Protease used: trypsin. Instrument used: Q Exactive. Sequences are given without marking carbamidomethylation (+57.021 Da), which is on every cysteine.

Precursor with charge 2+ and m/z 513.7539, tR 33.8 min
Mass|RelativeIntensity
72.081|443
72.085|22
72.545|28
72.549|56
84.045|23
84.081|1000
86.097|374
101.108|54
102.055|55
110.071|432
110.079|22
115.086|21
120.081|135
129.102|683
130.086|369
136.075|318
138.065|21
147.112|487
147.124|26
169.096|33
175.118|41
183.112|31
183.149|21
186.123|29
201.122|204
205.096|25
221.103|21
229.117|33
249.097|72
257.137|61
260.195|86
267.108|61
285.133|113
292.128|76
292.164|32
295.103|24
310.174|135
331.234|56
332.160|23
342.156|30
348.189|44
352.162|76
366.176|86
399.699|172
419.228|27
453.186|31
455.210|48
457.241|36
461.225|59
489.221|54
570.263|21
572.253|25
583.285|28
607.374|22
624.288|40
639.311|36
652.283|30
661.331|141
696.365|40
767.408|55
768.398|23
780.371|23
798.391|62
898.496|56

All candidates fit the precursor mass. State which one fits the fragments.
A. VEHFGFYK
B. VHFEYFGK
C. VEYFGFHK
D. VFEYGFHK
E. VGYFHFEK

VEHFGFYK, option A.

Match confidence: confident, 99%
Peak assignments: 84.081 (imm K-NH3) | 129.102 (y1-H2O+) | 147.112 (y1+) | 72.081 (imm V) | 110.071 (imm H) | 130.086 (y1-NH3+) | 136.075 (imm Y) | 201.122 (a2+) | 399.699 (y6++) | 661.331 (y5+) | 120.081 (imm F) | 310.174 (y2+) | 285.133 (internal-HF) | 366.176 (b3+) | 352.162 (internal-FGF) | 249.097 (internal-EH-H2O) | 798.391 (y6+) | 257.137 (internal-HF-CO) | 267.108 (internal-EH) | 102.055 (imm E) | 489.221 (internal-HFGF) | 101.108 (imm K) | 455.210 (y7-H2O++) | 457.241 (y3+) | 229.117 (b2+) | 292.164 (y2-H2O+) | 342.156 (internal-HFG) | 205.096 (internal-FG) | 84.045 (imm E-H2O) | 570.263 (b5+)
Another precursor seems to contribute: KGYAYLALK, 2+, precursor 513.80. Ions: 186.123 (b2+) | 260.195 (y2+) | 331.234 (y3+) | 583.285 (b5+) | 607.374 (y5+) | 696.365 (b6+) | 767.408 (b7+) | 898.496 (y8+)